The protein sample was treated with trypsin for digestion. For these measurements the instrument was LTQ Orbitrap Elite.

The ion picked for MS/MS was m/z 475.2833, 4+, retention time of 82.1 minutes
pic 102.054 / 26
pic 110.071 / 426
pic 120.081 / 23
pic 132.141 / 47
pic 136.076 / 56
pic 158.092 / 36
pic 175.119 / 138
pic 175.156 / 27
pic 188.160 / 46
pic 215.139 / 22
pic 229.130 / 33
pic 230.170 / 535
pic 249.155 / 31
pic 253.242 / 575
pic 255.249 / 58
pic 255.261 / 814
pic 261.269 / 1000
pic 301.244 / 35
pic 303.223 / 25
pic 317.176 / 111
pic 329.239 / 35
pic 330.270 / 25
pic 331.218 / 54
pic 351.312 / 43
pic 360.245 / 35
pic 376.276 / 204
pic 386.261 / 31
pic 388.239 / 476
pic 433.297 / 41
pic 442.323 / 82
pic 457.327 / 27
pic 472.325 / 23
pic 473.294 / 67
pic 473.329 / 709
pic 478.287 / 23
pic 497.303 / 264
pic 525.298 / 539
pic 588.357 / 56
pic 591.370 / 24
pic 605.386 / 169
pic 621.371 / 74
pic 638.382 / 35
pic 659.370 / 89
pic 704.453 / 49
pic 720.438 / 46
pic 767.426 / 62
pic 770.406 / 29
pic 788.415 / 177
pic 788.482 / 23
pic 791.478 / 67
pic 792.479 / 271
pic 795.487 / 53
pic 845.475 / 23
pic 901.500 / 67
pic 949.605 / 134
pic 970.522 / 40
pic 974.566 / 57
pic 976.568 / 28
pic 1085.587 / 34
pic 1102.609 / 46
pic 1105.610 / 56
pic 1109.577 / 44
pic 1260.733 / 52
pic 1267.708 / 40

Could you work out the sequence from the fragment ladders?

A neutral mass of 1897.104 Da follows from the precursor at m/z 475.2833 with charge 4+.

y ladder, starting at 19.018 for water plus a proton, read from the C-terminus:
y1 376.276: +357.258 = K(+229.16)
y2 473.329: +97.053 = P
y3 588.357: +115.028 = D
y ion 1260.733: +672.376 = a stretch of undetermined residues
From the last y ion up to MH+: 637.38 = a stretch of undetermined residues

b ladder from the N-terminus, baseline proton = 1.007:
b1 331.218: +330.211 = T with the terminal +229.16
b2 388.239: +57.021 = G
b3 525.298: +137.059 = H
b4 638.382: +113.084 = L/I
b5 767.426: +129.044 = E

Joining the ladders at b 767.426 and y 588.357: 543.34 = a gap that fits K(+229.16) + W (order open)

These steps get as far as (+229.16)-TGHLE<543.34>DPK(+229.16), leaving the gaps open. Leu and Ile weigh the same, so both are written L.

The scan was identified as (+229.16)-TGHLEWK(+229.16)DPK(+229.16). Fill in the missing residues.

- WK(+229.16): calculated 543.337, observed 543.34
The whole peptide comes to 1897.103 Da, against 1897.104 measured.

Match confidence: secure
Assigned peaks: {"102.054": "Imm-E", "110.071": "Imm-H", "230.170": "whole tag", "303.223": "a1", "331.218": "b1", "360.245": "a2", "376.276": "y1", "388.239": "b2", "473.329": "y2", "497.303": "a3", "525.298": "b3", "588.357": "y3", "638.382": "b4", "659.370": "internal WK(+229.16)D", "767.426": "b5", "788.415": "internal EWK(+229.16)D", "1260.733": "y6"}